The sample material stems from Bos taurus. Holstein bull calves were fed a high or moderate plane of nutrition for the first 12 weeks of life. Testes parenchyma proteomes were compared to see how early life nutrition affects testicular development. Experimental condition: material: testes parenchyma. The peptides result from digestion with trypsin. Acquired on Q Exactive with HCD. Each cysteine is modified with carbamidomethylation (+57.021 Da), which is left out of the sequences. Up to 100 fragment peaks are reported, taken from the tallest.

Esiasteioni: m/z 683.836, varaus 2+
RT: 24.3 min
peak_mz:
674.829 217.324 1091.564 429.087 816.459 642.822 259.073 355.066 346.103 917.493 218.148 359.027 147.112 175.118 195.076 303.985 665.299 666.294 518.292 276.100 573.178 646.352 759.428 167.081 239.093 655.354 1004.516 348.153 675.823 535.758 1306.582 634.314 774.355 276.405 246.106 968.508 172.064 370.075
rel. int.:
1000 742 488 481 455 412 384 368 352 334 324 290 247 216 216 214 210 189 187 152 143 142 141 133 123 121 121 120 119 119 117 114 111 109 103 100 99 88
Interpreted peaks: p-18^2 (674.829); y11 (1091.564); y8 (816.459); b2-17 (259.073); b3-17 (346.103); y9 (917.493); y2 (218.148); y1 (147.112); y5 (518.292); b2 (276.100); y6 (646.352); y7 (759.428); int(STG) (246.106)
Call: QM[+15.9949]SSTGLQNSVAK
Confidence: 0.99
PTMs: oxidation on M2; Formula: C54H95N17O22S; Cleavages seen: 8 of 12; Observed mass: 1365.657 Da; Residues the ladder does not order: Q1-M2, N9-V11